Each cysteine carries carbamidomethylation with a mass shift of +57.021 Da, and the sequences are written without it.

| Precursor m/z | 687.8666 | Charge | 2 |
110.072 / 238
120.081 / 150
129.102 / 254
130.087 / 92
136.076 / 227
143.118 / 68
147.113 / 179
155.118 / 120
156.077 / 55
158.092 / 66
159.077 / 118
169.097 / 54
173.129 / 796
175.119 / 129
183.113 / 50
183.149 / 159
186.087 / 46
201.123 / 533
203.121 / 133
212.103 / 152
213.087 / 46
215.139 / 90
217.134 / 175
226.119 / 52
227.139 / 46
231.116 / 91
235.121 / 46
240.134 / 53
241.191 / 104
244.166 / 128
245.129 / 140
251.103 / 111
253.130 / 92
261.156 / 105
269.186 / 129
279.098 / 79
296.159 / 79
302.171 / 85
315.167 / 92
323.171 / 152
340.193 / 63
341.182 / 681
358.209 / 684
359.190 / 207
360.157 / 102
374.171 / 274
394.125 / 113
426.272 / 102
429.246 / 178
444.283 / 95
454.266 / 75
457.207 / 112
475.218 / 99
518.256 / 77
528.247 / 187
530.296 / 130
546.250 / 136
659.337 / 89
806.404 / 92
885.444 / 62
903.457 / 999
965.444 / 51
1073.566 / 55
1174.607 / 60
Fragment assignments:
120.081  F immonium
129.102  y1-H2O
130.087  y1-NH3
147.113  y1
159.077  int(TG)
169.097  int(AP)
173.129  a2
183.113  b2-H2O
201.123  b2
212.103  int(PN)
215.139  int(LT)
217.134  int(PF-CO)
245.129  int(PF)
261.156  y2
302.171  b3
341.182  b4-H2O
358.209  y3
359.190  b4
374.171  int(PFE)
429.246  y4
454.266  b5-H2O
475.218  int(PFET)
530.296  y5
659.337  y6
806.404  y7
885.444  y8-H2O
903.457  y8
1073.566  y10
1174.607  y11
Best match: SLTGIPFETAPNK (tentative, 50%) / SITGIPFETAPNK (tentative, 50%)

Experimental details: Species listed for the study: Spodoptera frugiperda and Trichoplusia ni. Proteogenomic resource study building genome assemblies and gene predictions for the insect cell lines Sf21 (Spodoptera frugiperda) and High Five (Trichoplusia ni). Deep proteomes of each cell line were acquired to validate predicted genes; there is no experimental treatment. Sample details: strain: Sf21; material: cells; extract: tryptic peptides, high pH reversed-phase prefractionated; method: MaxQuant Andromeda peak list, HCD FTMS. Protease used: trypsin. Fragment m/z values are singly charged equivalents where a charge could be assigned, and as recorded otherwise.